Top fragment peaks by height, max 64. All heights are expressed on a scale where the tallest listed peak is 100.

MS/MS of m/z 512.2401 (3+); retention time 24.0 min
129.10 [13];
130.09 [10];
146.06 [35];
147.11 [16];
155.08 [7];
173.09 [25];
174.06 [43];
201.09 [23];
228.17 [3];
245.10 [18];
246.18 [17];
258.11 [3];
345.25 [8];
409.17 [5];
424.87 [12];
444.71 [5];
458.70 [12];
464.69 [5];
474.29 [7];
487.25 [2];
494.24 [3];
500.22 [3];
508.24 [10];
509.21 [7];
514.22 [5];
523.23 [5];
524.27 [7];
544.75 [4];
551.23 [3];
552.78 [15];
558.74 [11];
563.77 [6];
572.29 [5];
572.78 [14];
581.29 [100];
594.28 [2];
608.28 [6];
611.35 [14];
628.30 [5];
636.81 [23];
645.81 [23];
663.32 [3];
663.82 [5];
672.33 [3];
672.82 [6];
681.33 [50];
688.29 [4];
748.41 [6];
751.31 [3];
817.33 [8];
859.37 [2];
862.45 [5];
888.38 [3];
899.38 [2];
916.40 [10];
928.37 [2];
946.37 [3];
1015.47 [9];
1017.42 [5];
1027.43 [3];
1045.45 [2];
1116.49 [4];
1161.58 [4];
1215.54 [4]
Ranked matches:
* (ac)-MAEGGGQNHHEVVK, high
Mods: acetylation on the N-terminus | Chemical formula: C63H99N21O22S | Explained intensity: 73% | Protein match: Vascular endothelial growth factor A, long form (VEGFA, P15692) | Species: Homo sapiens
Peak labels: y11^2+ 581.29; y13^2+ 681.33; b1 174.06; a1 146.06; internal-AE-CO 173.09; y12-H2O^2+ 636.81; internal-AE 201.09; y12^2+ 645.81; b2 245.10; y2 246.18; y1 147.11; y10^2+ 552.78; y11-NH3^2+ 572.78; y5 611.35; y1-H2O 129.10; y1-NH3 130.09; y3 345.25; y9^2+ 524.27; y4 474.29; y6 748.41; y13-NH3^2+ 672.82; y11-H2O^2+ 572.29; y7 862.45; y11 1161.58; y13-H2O^2+ 672.33; y2-H2O 228.17; internal-AEG 258.11; y8-NH3^2+ 487.25

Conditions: Taxon: Homo sapiens. The technique used to fragment the peptides was HCD.